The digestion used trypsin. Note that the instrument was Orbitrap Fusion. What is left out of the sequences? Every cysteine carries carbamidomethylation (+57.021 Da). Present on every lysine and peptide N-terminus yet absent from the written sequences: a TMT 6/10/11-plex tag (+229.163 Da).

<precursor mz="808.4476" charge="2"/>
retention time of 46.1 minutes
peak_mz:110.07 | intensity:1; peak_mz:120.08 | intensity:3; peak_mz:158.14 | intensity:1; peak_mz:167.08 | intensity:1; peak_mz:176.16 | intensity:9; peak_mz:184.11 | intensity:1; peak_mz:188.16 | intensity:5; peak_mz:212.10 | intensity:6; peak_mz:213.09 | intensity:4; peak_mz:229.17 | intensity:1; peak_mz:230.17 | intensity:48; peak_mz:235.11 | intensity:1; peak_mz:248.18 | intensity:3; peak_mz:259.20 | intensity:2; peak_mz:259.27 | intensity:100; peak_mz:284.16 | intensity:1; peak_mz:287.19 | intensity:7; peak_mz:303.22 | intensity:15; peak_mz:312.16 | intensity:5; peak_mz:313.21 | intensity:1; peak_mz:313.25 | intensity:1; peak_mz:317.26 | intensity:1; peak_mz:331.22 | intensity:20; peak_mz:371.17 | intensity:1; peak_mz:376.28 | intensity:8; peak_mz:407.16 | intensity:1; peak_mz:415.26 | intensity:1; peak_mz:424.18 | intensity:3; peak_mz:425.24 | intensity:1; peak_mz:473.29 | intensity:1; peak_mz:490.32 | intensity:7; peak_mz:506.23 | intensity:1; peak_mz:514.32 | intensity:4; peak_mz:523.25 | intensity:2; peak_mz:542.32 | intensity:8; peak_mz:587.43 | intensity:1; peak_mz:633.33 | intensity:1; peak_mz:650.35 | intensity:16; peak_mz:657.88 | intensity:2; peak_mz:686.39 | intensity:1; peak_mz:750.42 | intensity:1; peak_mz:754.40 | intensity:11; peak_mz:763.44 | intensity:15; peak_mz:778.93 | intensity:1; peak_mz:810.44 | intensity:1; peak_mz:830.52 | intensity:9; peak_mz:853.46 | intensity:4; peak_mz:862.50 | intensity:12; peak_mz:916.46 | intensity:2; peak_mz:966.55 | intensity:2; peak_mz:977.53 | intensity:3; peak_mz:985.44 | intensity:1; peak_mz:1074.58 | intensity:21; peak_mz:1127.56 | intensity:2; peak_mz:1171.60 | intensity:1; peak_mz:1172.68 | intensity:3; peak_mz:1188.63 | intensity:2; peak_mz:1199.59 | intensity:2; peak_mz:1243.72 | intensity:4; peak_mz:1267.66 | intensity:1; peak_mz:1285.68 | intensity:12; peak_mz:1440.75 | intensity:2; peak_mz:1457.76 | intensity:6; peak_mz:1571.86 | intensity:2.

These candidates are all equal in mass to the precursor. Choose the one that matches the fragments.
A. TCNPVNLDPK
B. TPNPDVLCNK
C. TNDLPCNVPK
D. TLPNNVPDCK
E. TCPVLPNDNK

B (TPNPDVLCNK). b and y ions with a match: 3 for A, 14 for B, 3 for C, 3 for D and 4 for E.

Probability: 99%
Ions assigned: 376.28 (y1), 490.32 (y2), 650.35 (y3), 763.44 (y4), 862.50 (y5), 977.53 (y6), 1074.58 (y7), 1188.63 (y8), 1285.68 (y9), 331.22 (b1), 542.32 (b3), 754.40 (b5), 853.46 (b6), 966.55 (b7), 473.29 (y2-NH3), 633.33 (y3-NH3), 1171.60 (y8-NH3), 1267.66 (y9-H2O), 303.22 (a1), 514.32 (a3), 312.16 (internal PDV), 424.18 (internal PNPD), 425.24 (internal PDVL), 523.25 (internal PNPDV), 230.17 (tag ion)